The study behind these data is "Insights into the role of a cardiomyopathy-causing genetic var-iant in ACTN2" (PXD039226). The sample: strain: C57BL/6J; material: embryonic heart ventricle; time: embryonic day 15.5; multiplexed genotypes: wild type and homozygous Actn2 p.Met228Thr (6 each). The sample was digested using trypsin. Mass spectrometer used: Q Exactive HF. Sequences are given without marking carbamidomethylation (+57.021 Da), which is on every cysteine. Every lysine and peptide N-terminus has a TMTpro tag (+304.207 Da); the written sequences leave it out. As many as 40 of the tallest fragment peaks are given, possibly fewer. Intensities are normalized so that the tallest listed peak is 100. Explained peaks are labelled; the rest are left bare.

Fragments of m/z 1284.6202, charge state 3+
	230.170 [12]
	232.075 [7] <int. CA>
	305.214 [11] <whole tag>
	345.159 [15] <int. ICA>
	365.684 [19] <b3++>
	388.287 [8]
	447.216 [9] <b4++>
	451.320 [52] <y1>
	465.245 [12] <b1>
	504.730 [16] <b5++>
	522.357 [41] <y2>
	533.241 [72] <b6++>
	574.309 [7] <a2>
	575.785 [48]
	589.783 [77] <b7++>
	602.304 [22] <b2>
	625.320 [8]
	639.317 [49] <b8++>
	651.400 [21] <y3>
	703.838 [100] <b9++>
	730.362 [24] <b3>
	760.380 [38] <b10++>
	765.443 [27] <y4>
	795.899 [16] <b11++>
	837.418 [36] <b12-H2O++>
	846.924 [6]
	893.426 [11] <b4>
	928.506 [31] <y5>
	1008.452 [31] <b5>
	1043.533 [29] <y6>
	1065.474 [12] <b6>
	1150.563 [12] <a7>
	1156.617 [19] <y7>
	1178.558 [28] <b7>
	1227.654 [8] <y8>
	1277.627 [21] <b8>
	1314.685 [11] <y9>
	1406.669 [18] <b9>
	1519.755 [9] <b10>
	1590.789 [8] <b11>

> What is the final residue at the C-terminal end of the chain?
K = lysine.

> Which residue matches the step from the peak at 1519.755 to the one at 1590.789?
Subtraction gives 71.034, which matches the residue mass of alanine (A) (71.037).

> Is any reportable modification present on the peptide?
Modifications to report: none.

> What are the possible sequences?
#1 CHQYDGLVELATICALCNDSALDYNEAK [confident]

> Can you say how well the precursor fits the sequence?
That is an error of -1.9 ppm, since the calculated m/z is 1284.6227.